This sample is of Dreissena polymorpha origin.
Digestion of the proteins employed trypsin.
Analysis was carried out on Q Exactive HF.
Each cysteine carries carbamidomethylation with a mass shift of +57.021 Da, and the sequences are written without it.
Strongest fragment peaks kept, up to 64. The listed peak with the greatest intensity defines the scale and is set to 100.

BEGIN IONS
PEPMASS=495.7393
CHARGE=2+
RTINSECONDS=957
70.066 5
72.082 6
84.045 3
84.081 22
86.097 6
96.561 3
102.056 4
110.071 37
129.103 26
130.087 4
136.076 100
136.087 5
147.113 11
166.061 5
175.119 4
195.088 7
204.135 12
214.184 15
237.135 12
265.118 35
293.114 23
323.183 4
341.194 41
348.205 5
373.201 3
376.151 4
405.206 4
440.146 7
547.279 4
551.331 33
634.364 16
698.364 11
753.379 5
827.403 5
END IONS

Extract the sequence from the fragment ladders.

Precursor: m/z 495.7393; charge: 2+; neutral mass: 989.464 Da.

The y series goes from the C-terminus, and its starting value is water plus a proton (19.018):
y1 147.113: +128.095 = K
y2 204.135: +57.022 = G
y3 341.194: +137.059 = H
y5 551.331: +210.137 = a gap, perhaps L/I + P
y6 698.364: +147.033 = M(+15.99)
y7 827.403: +129.039 = E
End of the y ladder to MH+: 163.07 = Y

From the N-terminus, the b series, with one proton (1.007) as its origin:
b2 293.114: +292.107 = a gap, perhaps E + Y
b3 440.146: +147.032 = M(+15.99)

These steps get as far as YEM(ox)<gap 210.137>HGK, leaving the gaps open.

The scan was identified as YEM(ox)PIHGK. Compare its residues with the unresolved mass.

Gap 210.137 -> PI (210.137)
Its calculated mass is 989.464 Da, and the precursor gives 989.464.

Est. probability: 0.99
Assigned peaks: 70.066: Imm-P | 84.045: Imm-E-H2O | 84.081: Imm-K-NH3 | 86.097: Imm-L/I | 102.056: Imm-E | 110.071: Imm-H | 129.103: y1-H2O | 130.087: y1-NH3 | 136.076: Imm-Y | 147.113: y1 | 195.088: int HG | 204.135: y2 | 265.118: a2 | 293.114: b2 | 323.183: y3-H2O | 341.194: y3 | 348.205: int PIH | 376.151: b3-CH4SO | 405.206: y7-H2O++ | 440.146: b3 | 551.331: y5 | 634.364: y6-CH4SO | 698.364: y6 | 827.403: y7